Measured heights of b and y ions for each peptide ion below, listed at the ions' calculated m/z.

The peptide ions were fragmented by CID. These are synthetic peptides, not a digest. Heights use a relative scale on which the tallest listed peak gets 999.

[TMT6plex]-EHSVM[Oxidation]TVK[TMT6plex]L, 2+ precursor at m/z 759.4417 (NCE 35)
359.213	445	b1
468.293	130	y6^2
489.360	500	y2
496.272	337	b2
515.265	22	b7^2
580.339	206	y8^2
583.304	250	b3
588.428	174	y3
682.372	565	b4
689.476	250	y4
693.894	999	b8^2
829.408	109	b5
836.511	206	y5
930.455	54	b6
935.580	141	y6
1022.612	250	y7
1029.524	195	b7
1159.671	315	y8

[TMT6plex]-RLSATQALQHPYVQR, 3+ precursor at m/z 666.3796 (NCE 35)
303.178	50	y2
329.216	30	b4^2
331.685	90	y5^2
379.740	30	b5^2
386.271	30	b1
400.214	90	y6^2
402.246	90	y3
443.769	210	b6^2
464.243	20	y7^2
479.288	370	b7^2
499.355	20	b2
520.785	90	y8^2
535.830	490	b8^2
556.304	60	y9^2
565.309	170	y4
586.387	100	b3
599.859	999	b9^2
620.333	50	y10^2
662.362	320	y5
706.376	20	y12^2
716.915	50	b11^2
749.892	20	y13^2
758.472	20	b5
798.446	80	b12^2
799.421	500	y6
806.434	140	y14^2
847.981	120	b13^2
886.531	40	b6
912.010	290	b14^2
927.480	230	y7
957.568	100	b7
1040.564	50	y8
1070.652	140	b8
1111.601	20	y9
1198.711	250	b9
1335.769	40	b10

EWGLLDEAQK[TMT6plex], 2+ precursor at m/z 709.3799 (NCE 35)
316.129	45	b2
373.151	75	b3
376.276	984	y1
410.224	15	y5^2
466.766	89	y6^2
486.235	134	b4
504.334	656	y2
523.308	119	y7^2
551.819	209	y8^2
575.371	656	y3
599.319	179	b5
644.859	268	y9^2
704.414	30	y4
714.346	45	b6
819.441	999	y5
843.388	104	b7
914.425	194	b8
932.525	641	y6
1042.484	268	b9
1045.609	45	y7
1102.631	164	y8

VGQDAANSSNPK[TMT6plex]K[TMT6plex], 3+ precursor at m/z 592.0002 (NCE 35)
285.156	71	b3
367.270	48	y2^2
376.276	143	y1
400.183	119	b4
415.797	761	y3^2
471.220	143	b5
516.334	690	y5^2
542.257	190	b6
559.850	951	y6^2
616.872	999	y7^2
652.390	500	y8^2
656.300	71	b7
687.909	619	y9^2
699.862	71	b12^2
733.534	24	y2
743.332	95	b8
745.422	619	y10^2
809.452	48	y11^2
830.586	24	y3
837.962	95	y12^2
944.629	95	y4

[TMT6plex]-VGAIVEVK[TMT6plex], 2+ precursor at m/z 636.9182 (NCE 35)
329.239	480	b1
376.276	589	y1
386.260	250	b2
457.297	769	b3
475.344	849	y2
570.381	899	b4
604.387	589	y3
669.450	470	b5
703.455	939	y4
798.492	759	b6
816.539	420	y5
887.576	150	y6
897.561	340	b7
944.598	999	y7

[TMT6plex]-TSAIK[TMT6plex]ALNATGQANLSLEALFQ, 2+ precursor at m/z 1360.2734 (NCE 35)
602.371	60	b4
607.309	20	y5
720.393	20	y6
807.425	10	y7
807.983	130	b12^2
843.501	120	b13^2
900.523	310	b14^2
920.509	40	y8
957.065	280	b15^2
959.629	170	b5
1000.581	300	b16^2
1030.666	130	b6
1034.552	70	y9
1057.123	190	b17^2
1059.591	180	y18^2
1105.589	40	y10
1116.134	120	y19^2
1121.644	939	b18^2
1143.750	240	b7
1151.652	40	y20^2
1157.163	849	b19^2
1195.168	120	y21^2
1213.705	999	b20^2
1233.647	40	y11
1257.793	210	b8
1287.239	300	b21^2
1290.669	40	y12
1328.830	859	b9
1429.878	120	b10
1486.899	40	b11
1576.797	10	y15
1614.958	90	b12
1685.995	70	b13
1760.918	20	y17
1800.038	90	b14
1913.122	90	b15
2000.154	20	b16